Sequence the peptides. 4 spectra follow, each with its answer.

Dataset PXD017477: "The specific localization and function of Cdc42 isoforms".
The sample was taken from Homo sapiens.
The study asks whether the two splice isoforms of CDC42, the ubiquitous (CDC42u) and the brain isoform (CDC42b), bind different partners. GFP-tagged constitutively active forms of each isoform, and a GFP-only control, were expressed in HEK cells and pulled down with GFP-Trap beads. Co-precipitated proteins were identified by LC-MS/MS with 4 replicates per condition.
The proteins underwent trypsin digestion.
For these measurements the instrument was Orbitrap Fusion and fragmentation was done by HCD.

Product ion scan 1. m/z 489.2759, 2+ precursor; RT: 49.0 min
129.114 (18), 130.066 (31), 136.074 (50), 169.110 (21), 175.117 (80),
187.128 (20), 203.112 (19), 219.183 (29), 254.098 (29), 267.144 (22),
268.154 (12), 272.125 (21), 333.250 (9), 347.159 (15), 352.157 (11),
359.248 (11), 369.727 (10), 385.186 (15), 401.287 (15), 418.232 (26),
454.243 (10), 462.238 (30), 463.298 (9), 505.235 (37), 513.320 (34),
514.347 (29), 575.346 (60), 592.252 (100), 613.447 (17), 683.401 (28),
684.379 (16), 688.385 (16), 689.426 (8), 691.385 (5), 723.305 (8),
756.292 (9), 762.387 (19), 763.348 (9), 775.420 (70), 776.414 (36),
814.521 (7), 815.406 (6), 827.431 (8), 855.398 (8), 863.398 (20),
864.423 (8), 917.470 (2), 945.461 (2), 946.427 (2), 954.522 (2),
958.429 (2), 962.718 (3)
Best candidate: TTSILCLAR (90%)
Protein's organism: Homo sapiens
Precursor neutral mass: 976.537 Da
Assignments: imm. R (129.114), y1 (175.117), b3-H2O (272.125), y3 (359.248), y4 (462.238), y5 (575.346), y6 (688.385), y7 (775.420), y7 iso1 (776.414)

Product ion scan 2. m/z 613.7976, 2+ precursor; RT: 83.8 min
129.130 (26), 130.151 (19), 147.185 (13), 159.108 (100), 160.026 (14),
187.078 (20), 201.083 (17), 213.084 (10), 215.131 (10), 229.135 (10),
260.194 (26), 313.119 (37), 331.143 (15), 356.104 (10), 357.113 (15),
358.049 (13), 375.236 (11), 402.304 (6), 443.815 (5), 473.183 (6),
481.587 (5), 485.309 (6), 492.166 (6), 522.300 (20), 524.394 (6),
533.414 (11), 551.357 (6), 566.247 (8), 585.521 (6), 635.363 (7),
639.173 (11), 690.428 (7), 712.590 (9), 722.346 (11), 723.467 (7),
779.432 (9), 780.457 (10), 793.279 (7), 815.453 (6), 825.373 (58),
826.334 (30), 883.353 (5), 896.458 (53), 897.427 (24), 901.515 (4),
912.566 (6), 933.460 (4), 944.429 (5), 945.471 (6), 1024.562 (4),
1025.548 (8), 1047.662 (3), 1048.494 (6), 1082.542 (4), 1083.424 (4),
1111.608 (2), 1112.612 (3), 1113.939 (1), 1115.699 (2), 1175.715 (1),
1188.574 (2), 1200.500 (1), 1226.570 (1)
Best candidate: GSWACSIFDLK (90%)
Protein's organism: Homo sapiens
Precursor neutral mass: 1225.581 Da
Assignments: y2 (260.194), b3-H2O (313.119), b3 (331.143), y3 (375.236), y4 (522.300), y5 (635.363), y8 (896.458), y9 (1082.542)

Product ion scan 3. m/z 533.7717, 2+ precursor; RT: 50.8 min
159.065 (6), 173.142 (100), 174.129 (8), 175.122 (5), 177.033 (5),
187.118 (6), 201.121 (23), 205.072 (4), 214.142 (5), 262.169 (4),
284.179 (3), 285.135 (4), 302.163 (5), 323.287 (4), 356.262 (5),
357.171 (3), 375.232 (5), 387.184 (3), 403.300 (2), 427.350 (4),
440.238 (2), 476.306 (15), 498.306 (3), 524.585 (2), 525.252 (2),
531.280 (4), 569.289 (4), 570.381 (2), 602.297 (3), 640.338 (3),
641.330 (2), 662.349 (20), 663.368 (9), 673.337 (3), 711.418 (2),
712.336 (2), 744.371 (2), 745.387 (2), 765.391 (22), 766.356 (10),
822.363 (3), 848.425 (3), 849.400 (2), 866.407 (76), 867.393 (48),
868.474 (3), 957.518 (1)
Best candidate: SITCWTLSR (90%)
Protein's organism: Homo sapiens
Precursor neutral mass: 1065.529 Da
Assignments: y1 (175.122), b2 (201.121), b3 (302.163), y3 (375.232), b4-H2O (387.184), precursor-NH3²⁺ (525.252), y5 (662.349), y6 (765.391), y7-H2O (848.425), y7-NH3 (849.400), y7 (866.407)

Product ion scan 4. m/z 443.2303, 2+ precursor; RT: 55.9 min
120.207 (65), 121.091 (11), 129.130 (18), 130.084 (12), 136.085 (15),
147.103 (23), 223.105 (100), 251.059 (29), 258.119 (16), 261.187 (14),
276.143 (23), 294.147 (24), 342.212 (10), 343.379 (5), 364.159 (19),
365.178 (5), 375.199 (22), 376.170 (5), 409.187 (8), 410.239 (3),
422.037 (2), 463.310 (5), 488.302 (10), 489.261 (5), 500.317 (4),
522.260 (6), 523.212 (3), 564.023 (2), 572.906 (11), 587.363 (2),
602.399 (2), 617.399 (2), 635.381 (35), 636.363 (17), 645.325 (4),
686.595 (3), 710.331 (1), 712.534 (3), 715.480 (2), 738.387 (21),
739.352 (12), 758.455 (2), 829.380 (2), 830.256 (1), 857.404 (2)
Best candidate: FCFLVEK (90%)
Protein's organism: Homo sapiens
Precursor neutral mass: 884.446 Da
Assignments: y1-NH3 (130.084), y4 (488.302), y5 (635.381), y6 (738.387), b6 (739.352)